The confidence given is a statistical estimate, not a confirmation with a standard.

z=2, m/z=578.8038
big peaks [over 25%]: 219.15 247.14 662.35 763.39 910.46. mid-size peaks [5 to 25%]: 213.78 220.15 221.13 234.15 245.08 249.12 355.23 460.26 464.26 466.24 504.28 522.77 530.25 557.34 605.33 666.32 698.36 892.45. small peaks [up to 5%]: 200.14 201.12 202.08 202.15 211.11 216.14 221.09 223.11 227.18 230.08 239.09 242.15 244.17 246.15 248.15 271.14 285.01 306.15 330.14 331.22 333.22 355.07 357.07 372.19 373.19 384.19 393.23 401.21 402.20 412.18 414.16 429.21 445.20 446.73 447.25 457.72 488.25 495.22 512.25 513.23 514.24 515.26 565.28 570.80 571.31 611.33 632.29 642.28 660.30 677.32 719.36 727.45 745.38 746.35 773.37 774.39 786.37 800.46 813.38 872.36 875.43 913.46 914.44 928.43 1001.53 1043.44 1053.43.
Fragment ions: 447.25 -> y(4), 504.28 -> y(5) +G, 605.33 -> y(6) +T, 662.35 -> y(7) +G, 763.39 -> y(8) +T, 910.46 -> y(9) +F, 247.14 -> b(2) +FV, 745.38 -> y(8)-H2O, 373.19 -> y(8)-H2O²⁺, 892.45 -> y(9)-H2O, 446.73 -> y(9)-H2O²⁺, 219.15 -> a(2), 271.14 -> int GNV, 330.14 -> int GTGN
Top candidate: FVFTGTGNVSK (prob. 99%)
Chemical formula: C53H81N13O16
Precursor error: +0.5 ppm
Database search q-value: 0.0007
Source protein: Alpha-aminoadipic semialdehyde synthase, mitochondrial (Aass, A2VCW9)
Location: 219-229
Peptide ends: one end was not made by the enzyme
Order not shown by the fragments: F1-V2, N8-K11

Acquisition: The sample was obtained from Rattus norvegicus. The study compares the hepatotoxicity of 3-n-butylphthalide and its major metabolites in primary human and rat hepatocytes, and maps covalent protein adducts formed by the reactive metabolite 3-OH-NBP. It also tests whether glutathione or N-acetylcysteine reduces these adducts. The single deposited run appears to be a control sample from rat hepatocytes. Proteolysis: trypsin. Instrument = Q Exactive HF-X.